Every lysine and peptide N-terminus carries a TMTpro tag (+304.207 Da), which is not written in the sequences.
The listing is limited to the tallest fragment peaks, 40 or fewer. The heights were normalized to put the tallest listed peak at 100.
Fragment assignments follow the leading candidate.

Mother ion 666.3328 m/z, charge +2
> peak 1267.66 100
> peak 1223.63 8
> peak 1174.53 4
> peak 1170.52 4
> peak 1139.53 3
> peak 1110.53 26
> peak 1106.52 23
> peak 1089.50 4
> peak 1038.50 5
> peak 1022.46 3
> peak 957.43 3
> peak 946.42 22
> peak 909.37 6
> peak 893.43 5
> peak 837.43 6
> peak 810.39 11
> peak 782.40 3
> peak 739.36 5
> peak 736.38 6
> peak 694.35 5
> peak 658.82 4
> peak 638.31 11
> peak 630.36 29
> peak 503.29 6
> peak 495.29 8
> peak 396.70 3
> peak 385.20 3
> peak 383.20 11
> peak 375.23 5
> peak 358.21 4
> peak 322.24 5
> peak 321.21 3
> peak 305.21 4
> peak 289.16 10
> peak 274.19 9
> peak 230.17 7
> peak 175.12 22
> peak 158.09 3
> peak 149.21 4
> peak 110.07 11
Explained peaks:
  630.36 y(6)-CH4SO
  175.12 y(1)
  638.31 b(2)
  810.39 b(4)
  274.19 y(2)
  495.29 a(1)
  739.36 b(3)
  893.43 b(5)-CH4SO
  694.35 y(6)
  375.23 y(3)
  358.21 y(3)-NH3
  305.21 cleaved tag
  782.40 a(4)
  1139.53 b(7)-H2O
  158.09 y(1)-NH3
  957.43 b(5)
Best match: W(diox)DTAM(ox)TVR, probability 90%
Molecular formula: C50[13C]7H91N13[15N]2O19S | Matched intensity: 31% | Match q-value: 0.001 | Observed mass: 1330.651 Da

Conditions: Sample: Mus musculus. The sample: strain: C57BL/6J; genotype: wild type; mixed in run: ages 6, 15, 24 and 30 months. The proteins underwent trypsin digestion. Instrument: Orbitrap Fusion Lumos.